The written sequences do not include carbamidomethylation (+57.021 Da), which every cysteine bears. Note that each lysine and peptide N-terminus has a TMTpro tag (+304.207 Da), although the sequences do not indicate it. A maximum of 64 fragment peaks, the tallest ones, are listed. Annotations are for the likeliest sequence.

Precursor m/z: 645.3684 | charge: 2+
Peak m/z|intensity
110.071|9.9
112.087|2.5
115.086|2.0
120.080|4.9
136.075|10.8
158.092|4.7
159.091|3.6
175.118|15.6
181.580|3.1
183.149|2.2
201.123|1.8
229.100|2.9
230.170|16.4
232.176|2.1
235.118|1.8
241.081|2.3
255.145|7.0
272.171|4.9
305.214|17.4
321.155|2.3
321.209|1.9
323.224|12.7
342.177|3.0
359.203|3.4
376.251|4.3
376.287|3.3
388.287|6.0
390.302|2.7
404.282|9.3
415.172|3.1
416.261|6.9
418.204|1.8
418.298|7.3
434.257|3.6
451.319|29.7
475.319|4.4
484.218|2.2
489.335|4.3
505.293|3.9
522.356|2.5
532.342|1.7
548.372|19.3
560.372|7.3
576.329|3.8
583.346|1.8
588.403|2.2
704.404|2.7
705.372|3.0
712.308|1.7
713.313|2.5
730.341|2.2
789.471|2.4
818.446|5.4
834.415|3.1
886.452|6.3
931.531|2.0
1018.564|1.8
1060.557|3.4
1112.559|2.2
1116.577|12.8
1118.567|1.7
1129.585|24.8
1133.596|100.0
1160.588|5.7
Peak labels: 305.214 = intact tag; 175.118 = y1; 404.282 = b1; 255.145 = y2-NH3; 886.452 = y7; 818.446 = b4; 272.171 = y2; 158.092 = y1-NH3; 159.091 = imm. W; 359.203 = y3; 376.287 = a1; 342.177 = y3-NH3; 704.404 = b3; 112.087 = imm. R-NH3; 931.531 = b5; 1018.564 = b6
Matches:
- VWNNLSPR (confidence 99%)
Calculated monoisotopic mass: 1288.7213 Da; Explained intensity: 20%; Bond coverage: 6 of 7; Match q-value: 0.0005; Protein: Ribosomal biogenesis protein LAS1L (Las1l, A2BE28); Organism: Mus musculus; Neutral mass: 1288.722 Da

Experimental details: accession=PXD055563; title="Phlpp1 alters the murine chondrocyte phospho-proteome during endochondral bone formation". Taxon: Mus musculus. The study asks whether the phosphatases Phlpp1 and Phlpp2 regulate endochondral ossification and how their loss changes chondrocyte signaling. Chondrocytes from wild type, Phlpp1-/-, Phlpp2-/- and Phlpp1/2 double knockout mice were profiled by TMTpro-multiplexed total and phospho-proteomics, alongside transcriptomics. Conditions of this sample: material: chondrocytes; extract: total protein (unenriched); fraction: 02. Digestion protease: trypsin. The measurements were made on Orbitrap Fusion Lumos.